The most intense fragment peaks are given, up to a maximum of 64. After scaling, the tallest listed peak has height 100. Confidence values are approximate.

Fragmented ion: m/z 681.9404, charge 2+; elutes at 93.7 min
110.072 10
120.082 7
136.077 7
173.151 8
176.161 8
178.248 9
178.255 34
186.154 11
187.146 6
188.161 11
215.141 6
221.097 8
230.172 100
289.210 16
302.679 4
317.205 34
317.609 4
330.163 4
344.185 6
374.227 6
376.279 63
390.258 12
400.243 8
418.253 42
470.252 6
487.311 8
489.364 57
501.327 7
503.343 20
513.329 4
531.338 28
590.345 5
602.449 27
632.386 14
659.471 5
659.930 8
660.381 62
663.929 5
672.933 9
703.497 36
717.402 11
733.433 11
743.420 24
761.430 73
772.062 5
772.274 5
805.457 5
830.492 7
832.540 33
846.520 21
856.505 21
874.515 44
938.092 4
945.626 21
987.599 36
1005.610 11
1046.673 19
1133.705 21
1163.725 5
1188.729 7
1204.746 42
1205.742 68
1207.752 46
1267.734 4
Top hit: [TMT6plex]-STLETILK[TMT6plex]
Reliability: 99%
Modified residues: a TMT 6/10/11-plex tag on the N-terminus and a TMT 6/10/11-plex tag on K8 | Chemical formula: C56[13C]8H113N11[15N]2O18 | Calculated monoisotopic mass: 1361.8536 Da | Mass error: +9.3 ppm | Intensity explained: 67% | Bonds covered: 7 of 7 | Protein's organism: Desulfitobacterium hafniense | Precursor neutral mass: 1361.866 Da | Order taken from the database: none
Annotation: 376.279 = y1; 489.364 = y2; 602.449 = y3; 703.497 = y4; 832.540 = y5; 945.626 = y6; 1046.673 = y7; 317.205 = b1; 418.253 = b2; 531.338 = b3; 660.381 = b4; 761.430 = b5; 874.515 = b6; 987.599 = b7; 400.243 = b2-H2O; 513.329 = b3-H2O; 743.420 = b5-H2O; 856.505 = b6-H2O; 289.210 = a1; 390.258 = a2; 503.343 = a3; 632.386 = a4; 733.433 = a5; 846.520 = a6; 672.933 = precursor-H2O++; 187.146 = int(TL-CO); 215.141 = int(TL); 344.185 = int(TLE); 230.172 = cleaved tag

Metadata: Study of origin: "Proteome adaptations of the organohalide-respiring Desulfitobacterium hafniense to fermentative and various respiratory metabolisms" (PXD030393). Species sampled: Desulfitobacterium hafniense DCB-2. Experimental condition: strain: DCB-2; material: cells; extract: OFF-Gel peptide fraction; fraction: 04. Enzyme used for proteolysis: trypsin. Instrument and fragmentation method: Orbitrap Fusion Lumos, HCD.